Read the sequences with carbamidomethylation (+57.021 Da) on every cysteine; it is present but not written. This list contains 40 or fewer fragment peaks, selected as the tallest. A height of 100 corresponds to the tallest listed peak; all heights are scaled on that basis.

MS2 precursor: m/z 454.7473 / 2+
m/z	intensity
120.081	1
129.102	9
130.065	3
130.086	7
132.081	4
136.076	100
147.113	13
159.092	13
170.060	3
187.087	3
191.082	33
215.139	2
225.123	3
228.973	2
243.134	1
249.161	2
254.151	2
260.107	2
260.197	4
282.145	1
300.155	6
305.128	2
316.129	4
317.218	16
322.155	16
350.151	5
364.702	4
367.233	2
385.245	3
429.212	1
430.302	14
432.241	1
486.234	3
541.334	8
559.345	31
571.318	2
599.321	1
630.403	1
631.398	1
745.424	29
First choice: not identified
Neutral mass: 907.480 Da

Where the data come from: Conditions of this sample: organism: Metallosphaera javensis; material: whole cells; treatment: none (host monoculture). The digesting enzyme was trypsin. Tandem mass spectra were obtained on Orbitrap Exploris 480 by means of HCD fragmentation.